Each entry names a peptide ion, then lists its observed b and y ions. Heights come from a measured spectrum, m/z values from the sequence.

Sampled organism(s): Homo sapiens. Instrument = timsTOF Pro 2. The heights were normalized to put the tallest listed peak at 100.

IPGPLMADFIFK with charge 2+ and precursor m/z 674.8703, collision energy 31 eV
211.144	80	b2
294.181	75	y2
407.265	45	y3
669.361	57	y5
680.380	61	b7
942.475	53	b9
1055.559	100	b10
1138.597	56	y10
1202.628	37	b11
1235.649	32	y11

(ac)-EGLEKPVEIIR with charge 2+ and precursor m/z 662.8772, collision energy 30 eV
288.203	49	y2
401.287	58	y3
530.330	78	y4
599.304	27	b5
726.451	100	y6
795.425	26	b7
924.467	22	b8
1037.551	15	b9
1150.635	26	b10

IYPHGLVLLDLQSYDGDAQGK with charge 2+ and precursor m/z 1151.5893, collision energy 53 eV
277.155	55	b2
403.230	35	y4
511.266	100	b4
568.288	45	b5
575.278	43	y6
681.372	36	b6
690.305	52	y7
780.440	22	b7
853.369	23	y8
893.524	55	b8
940.401	70	y9
1006.608	25	b9
1068.459	46	y10
1121.635	26	b10
1181.543	21	y11
1234.719	42	b11
1296.570	42	y12
1409.654	28	y13

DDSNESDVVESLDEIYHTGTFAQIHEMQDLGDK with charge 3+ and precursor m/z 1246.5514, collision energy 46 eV
432.136	63	b4
432.245	100	y4
547.272	90	y5
561.179	55	b5
648.211	33	b6
763.238	42	b7
806.371	24	y7
862.306	59	b8
961.375	49	b9
964.452	97	y17^2
1045.984	90	y18^2
1167.047	36	y20^2
1324.619	43	y23^2
1333.591	100	b24^2
1389.140	48	y24^2
1438.674	76	y25^2

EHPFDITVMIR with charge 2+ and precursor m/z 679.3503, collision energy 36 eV
267.109	54	b2
518.312	54	y4
619.360	50	y5
732.444	64	y6
847.471	80	y7
994.539	38	y8
1091.592	100	y9
1228.651	17	y10

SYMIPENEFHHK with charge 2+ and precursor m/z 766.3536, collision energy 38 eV
251.103	43	b2
382.143	64	b3
421.231	15	y3
495.227	27	b4
568.299	16	y4
592.280	13	b5
697.342	24	y5
811.385	29	y6
940.427	17	y7
1037.480	100	y8
1150.564	19	y9
1281.604	25	y10

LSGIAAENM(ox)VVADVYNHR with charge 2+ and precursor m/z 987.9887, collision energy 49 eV
688.353	100	y5
756.389	64	b8
803.379	42	y6
973.485	60	y8
1219.589	20	y10

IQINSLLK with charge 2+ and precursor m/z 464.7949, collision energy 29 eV
460.313	23	y4
469.277	19	b4
574.356	30	y5
669.393	15	b6
687.440	100	y6
815.499	16	y7